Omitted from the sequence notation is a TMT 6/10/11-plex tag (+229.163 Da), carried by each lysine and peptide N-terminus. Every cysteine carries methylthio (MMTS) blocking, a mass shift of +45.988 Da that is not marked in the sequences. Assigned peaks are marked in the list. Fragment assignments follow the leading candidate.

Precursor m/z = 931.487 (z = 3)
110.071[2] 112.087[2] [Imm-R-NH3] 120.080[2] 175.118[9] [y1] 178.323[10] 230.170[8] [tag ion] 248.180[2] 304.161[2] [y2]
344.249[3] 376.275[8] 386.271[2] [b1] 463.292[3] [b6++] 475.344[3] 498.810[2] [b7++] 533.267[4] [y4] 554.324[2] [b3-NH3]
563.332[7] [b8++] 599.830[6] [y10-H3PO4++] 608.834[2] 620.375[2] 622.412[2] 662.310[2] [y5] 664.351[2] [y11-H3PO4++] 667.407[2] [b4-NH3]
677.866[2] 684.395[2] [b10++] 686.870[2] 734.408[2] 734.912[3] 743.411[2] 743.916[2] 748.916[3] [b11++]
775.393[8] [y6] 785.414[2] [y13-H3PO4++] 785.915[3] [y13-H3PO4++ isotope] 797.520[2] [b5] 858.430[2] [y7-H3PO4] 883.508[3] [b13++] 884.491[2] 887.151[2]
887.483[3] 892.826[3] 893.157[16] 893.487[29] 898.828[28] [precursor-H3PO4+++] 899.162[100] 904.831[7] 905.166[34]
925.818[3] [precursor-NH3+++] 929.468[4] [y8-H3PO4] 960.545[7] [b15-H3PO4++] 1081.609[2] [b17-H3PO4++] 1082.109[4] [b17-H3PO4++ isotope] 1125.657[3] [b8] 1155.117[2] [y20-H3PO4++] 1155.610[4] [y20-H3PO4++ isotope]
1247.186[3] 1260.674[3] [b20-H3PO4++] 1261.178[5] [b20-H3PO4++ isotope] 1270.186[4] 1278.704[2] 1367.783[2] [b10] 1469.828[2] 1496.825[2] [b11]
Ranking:
* RANLLQAEIEELRAT[Phospho]LEQTER: 99%
PTMs: phosphorylation on T15; Elemental formula: C112[13C]4H200N34[15N]O42P; Share of listed intensity explained: 37%; Bond coverage: 13 of 20; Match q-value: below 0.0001; Observed mass: 2791.439 Da

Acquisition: The sample under study is from Mus musculus. Sample details: strain: C57BL/6J; material: quadriceps muscle; extract: TiO2 phosphopeptide enrichment (acetyl-lysine flow-through); sex: female; mixed groups: young, aged, aged + Corylin, pooled reference. The proteins underwent trypsin digestion. Recorded on Orbitrap Fusion Lumos.